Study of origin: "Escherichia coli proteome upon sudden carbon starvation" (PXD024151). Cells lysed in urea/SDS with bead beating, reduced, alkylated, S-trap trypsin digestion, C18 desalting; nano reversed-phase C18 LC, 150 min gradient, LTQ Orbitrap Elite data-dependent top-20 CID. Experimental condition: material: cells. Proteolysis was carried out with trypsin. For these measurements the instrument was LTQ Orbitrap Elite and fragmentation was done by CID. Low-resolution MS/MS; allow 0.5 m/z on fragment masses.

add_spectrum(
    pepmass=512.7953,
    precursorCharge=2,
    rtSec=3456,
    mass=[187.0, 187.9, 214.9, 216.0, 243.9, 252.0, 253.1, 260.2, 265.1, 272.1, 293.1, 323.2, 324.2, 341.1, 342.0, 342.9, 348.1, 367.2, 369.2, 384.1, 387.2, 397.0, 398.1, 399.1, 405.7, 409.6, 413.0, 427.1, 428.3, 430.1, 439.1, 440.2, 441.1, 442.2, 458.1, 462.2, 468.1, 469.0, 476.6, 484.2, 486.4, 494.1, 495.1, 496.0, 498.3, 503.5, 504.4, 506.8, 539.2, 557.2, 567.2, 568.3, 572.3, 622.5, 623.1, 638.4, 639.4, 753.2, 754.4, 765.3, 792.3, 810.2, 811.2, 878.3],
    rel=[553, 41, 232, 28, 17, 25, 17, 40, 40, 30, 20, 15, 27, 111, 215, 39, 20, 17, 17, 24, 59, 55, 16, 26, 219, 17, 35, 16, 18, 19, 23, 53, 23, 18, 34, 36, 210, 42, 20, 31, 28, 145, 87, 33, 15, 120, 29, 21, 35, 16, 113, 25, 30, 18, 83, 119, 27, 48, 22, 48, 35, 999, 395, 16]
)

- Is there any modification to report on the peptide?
  None to report.

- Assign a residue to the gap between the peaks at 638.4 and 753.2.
  The interval measures 114.8 and matches aspartate (D), residue mass 115.0.

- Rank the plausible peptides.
  TIGDAVAHLK 0.99

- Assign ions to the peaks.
  810.2: y8; 187.0: a2; 811.2: y8 13C; 214.9: b2; 405.7: y8(2+); 468.1: y4; 503.5: precursor-H2O(2+); 638.4: y6; 567.2: y5; 387.2: b4; 397.0: y3; 753.2: y7; 765.3: b8; 469.0: y4 13C; 260.2: y2; 539.2: b6-H2O; 792.3: y8-H2O; 458.1: b5; 272.1: b3; 639.4: y6 13C; 568.3: y5 13C; 754.4: y7 13C; 398.1: y3 13C